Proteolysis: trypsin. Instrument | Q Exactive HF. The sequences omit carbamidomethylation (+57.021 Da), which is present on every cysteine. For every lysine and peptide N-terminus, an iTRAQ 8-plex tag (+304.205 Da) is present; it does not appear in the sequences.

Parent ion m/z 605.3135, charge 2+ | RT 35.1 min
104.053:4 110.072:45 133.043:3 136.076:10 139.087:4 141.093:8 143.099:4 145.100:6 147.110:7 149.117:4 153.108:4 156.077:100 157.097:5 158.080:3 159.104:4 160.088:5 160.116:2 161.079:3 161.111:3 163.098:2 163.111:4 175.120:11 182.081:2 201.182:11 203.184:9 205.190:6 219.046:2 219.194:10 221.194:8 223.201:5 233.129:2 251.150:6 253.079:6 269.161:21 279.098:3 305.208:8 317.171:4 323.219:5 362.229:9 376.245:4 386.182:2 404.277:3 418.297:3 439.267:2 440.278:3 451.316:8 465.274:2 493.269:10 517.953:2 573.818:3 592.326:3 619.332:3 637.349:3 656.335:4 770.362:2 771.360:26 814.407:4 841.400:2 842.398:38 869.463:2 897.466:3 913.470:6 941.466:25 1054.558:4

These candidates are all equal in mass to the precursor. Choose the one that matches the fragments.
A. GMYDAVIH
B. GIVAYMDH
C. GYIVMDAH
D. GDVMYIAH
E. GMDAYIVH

Candidate A, GMYDAVIH. b and y ions matched: 10 for A, 3 for B, 3 for C, 3 for D and 5 for E.

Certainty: almost certain, 99%
Peak identities:
m/z 156.077: y1
m/z 269.161: y2
m/z 439.267: y4
m/z 362.229: b1
m/z 493.269: b2
m/z 656.335: b3
m/z 771.360: b4
m/z 842.398: b5
m/z 941.466: b6
m/z 1054.558: b7
m/z 251.150: y2-18
m/z 465.274: a2
m/z 814.407: a5
m/z 913.470: a6
m/z 279.098: internal YD
m/z 104.053: imm(M)
m/z 110.072: imm(H)
m/z 136.076: imm(Y)